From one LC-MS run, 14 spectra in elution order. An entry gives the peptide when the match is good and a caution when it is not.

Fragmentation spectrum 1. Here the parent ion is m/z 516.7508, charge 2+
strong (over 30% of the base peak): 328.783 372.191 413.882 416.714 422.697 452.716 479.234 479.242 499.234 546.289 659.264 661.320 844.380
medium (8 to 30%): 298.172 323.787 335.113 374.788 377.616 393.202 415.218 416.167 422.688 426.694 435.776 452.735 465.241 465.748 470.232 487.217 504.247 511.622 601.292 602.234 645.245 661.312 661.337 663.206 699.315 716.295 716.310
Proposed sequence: AGDKDGDGKIG - 95%
Identified fragments: 546.289 = y6 | 661.312 = y7 | 452.716 = y9^2 | 372.191 = b4 | 487.217 = b5 | 659.264 = b7 | 716.295 = b8 | 844.380 = b9 | 422.697 = b9^2 | 479.234 = b10^2 | 470.232 = b10-H2O^2

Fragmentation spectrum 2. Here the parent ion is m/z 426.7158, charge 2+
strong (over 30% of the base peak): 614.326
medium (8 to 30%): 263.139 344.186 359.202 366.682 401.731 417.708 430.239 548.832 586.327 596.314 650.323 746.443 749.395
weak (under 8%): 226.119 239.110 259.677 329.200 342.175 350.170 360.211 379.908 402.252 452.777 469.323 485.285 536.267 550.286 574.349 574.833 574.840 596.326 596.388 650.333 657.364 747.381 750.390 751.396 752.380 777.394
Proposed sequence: TTRAPSYG - 95%
Identified fragments: 650.323 = y6 | 359.202 = b3 | 430.239 = b4 | 614.326 = b6 | 342.175 = b3-NH3 | 596.314 = b6-H2O | 586.327 = a6 | 417.708 = p-H2O^2

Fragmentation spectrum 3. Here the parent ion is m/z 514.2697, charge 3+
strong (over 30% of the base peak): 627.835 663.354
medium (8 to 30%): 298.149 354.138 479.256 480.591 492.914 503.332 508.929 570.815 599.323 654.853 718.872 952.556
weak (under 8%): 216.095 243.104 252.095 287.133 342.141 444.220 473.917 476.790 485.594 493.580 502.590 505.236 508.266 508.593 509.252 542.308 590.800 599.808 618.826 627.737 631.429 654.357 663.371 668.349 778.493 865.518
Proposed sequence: SQAGGGMSSFKTRVK - 99%
Identified fragments: 503.332 = y4 | 631.429 = y5 | 778.493 = y6 | 865.518 = y7 | 952.556 = y8 | 476.790 = y8^2 | 542.308 = y9^2 | 570.815 = y10^2 | 599.323 = y11^2 | 627.835 = y12^2 | 663.354 = y13^2 | 216.095 = b2 | 287.133 = b3 | 618.826 = y12-H2O^2 | 654.357 = y13-H2O^2 | 718.872 = y14-NH3^2 | 508.266 = p-H2O^3 | 508.593 = p-NH3^3 | 508.929 = p-NH3^3 isotope | 654.853 = y13-H2O^2 isotope

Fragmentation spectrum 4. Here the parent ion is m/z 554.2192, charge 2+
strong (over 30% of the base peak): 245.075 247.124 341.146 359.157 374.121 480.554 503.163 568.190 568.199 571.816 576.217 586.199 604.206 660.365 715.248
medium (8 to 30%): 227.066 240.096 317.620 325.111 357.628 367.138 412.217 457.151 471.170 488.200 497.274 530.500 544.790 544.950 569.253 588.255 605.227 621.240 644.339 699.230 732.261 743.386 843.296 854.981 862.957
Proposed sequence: (+42.01)-SDEETEQVE - 90%
Identified fragments: 247.124 = y2 | 245.075 = b2 | 374.121 = b3 | 503.163 = b4 | 604.206 = b5 | 588.255 = y5-NH3 | 227.066 = b2-H2O | 586.199 = b5-H2O | 715.248 = b6-H2O | 843.296 = b7-H2O | 341.146 = int(TEQ-H2O) | 359.157 = int(TEQ) | 488.200 = int(ETEQ)

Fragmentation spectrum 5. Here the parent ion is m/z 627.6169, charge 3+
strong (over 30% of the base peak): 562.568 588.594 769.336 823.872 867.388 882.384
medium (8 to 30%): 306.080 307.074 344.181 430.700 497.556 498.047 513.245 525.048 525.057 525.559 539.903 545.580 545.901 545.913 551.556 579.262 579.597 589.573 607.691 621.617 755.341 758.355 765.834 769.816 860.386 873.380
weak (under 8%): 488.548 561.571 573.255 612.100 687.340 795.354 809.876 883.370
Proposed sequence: FSMGSRGHMSRSSEPEV - 90%
Identified fragments: 344.181 = y3 | 758.355 = y14^2 | 823.872 = y15^2 | 867.388 = y16^2 | 860.386 = b8 | 430.700 = b8^2 | 769.336 = b14^2 | 882.384 = b16^2 | 621.617 = p-H2O^3

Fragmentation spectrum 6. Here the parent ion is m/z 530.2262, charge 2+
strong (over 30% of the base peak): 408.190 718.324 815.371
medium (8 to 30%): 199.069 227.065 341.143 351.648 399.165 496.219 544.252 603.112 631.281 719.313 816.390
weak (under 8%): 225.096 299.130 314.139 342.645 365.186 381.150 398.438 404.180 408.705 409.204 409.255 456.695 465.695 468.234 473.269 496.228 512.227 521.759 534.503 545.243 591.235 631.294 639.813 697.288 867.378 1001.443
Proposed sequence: EDPSSSHMGI - 98%
Identified fragments: 544.252 = y5 | 631.281 = y6 | 718.324 = y7 | 815.371 = y8 | 408.190 = y8^2 | 465.695 = y9^2 | 456.695 = y9-H2O^2 | 227.065 = b2-H2O | 314.139 = a3 | 225.096 = int(SH)

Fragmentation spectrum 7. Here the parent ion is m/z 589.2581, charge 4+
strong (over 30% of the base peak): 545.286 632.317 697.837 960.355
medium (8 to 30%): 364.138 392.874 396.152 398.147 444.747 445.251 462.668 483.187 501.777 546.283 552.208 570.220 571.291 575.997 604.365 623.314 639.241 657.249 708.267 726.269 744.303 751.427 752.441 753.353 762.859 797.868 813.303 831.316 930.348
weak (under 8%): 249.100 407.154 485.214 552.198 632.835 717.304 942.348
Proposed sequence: HEESSSSSEMSSSGGHFGLKMR - 99%
Identified fragments: 604.365 = y5 | 751.427 = y6 | 444.747 = y7^2 | 501.777 = y9^2 | 545.286 = y10^2 | 392.874 = y11^3 | 632.317 = y12^2 | 697.837 = y13^2 | 396.152 = b3 | 483.187 = b4 | 570.220 = b5 | 657.249 = b6 | 831.316 = b8 | 960.355 = b9 | 623.314 = y12-H2O^2 | 753.353 = y14-H2O^2 | 249.100 = b2-H2O | 552.208 = b5-H2O | 639.241 = b6-H2O | 726.269 = b7-H2O | 813.303 = b8-H2O | 407.154 = b8-H2O^2 | 942.348 = b9-H2O | 445.251 = y7^2 isotope

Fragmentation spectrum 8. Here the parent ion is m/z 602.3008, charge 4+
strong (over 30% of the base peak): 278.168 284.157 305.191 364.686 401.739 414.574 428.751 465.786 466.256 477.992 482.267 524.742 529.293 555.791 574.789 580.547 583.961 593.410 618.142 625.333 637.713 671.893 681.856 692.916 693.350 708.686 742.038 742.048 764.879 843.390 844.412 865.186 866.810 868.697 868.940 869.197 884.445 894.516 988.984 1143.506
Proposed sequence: SPVFPRAGFGTKGSSSSMTSRVY - 60%
Identified fragments: 625.333 = y5 | 843.390 = y7 | 580.547 = y22^4 | 284.157 = b3 | 1143.506 = y11-H2O

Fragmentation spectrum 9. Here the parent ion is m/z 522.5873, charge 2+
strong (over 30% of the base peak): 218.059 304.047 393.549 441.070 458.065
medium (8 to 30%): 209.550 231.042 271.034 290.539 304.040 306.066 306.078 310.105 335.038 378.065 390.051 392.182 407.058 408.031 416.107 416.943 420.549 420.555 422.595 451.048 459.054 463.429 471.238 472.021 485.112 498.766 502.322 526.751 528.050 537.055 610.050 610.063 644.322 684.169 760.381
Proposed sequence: unassigned

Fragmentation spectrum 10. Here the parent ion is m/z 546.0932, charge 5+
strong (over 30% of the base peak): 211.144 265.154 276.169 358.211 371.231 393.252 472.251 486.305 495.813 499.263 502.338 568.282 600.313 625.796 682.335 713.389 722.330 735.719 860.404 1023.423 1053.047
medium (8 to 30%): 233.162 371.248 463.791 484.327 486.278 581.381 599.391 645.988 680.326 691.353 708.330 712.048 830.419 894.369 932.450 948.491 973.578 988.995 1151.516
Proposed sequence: PLFKLTGQGKQIDDAMRSFAEKVF - 90%
Identified fragments: 265.154 = y2 | 393.252 = y3 | 708.330 = y12^2 | 211.144 = b2 | 358.211 = b3 | 486.305 = b4 | 599.391 = b5 | 735.719 = b20^3 | 581.381 = b5-H2O | 502.338 = int(LFKL)

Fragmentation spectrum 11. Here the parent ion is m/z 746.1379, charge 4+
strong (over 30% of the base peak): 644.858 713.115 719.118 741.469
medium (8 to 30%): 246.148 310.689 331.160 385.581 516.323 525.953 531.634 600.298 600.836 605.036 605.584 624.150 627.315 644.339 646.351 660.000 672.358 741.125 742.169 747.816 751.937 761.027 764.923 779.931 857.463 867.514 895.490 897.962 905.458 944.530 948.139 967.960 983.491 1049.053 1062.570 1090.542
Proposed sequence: no peptide assigned

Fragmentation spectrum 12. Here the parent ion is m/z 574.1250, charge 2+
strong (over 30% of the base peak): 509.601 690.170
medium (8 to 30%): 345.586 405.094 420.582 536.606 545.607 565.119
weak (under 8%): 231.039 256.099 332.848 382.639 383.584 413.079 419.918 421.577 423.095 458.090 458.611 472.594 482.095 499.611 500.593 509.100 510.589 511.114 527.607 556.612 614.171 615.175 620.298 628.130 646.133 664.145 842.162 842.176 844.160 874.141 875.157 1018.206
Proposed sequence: none found

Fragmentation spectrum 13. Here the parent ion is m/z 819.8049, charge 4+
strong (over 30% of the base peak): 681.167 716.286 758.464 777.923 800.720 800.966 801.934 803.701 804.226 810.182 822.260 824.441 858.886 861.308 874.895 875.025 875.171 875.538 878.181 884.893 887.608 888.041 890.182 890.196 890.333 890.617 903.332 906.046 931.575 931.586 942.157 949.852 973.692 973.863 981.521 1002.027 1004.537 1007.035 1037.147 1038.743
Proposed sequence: unassigned

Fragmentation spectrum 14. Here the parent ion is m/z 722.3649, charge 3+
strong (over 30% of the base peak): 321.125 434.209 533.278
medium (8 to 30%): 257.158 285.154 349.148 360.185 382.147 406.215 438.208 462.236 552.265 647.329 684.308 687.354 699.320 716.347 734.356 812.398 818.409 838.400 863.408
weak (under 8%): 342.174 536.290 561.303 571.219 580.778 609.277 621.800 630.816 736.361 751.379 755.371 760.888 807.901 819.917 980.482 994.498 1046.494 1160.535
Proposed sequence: GAGGKGNRFFLANDNRAPVTC - 35% or AAAAAAAAAFGDEEKKMAAGKASG - 15%
Identified fragments (best match): 438.208 = y8^2 | 734.356 = y13^2 | 812.398 = y14^2 | 751.379 = b15-H2O^2 | 716.347 = p-H2O^3

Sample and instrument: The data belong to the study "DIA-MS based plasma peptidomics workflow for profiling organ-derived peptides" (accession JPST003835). Sampled organism(s): Mus musculus. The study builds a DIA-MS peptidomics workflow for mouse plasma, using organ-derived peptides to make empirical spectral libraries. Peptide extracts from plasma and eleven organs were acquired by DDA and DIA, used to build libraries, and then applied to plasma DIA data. Recorded for this sample: material: muscle; extract: endogenous peptide extract. Sample preparation did not include digestion with a protease. What were the spectra measured on? timsTOF HT.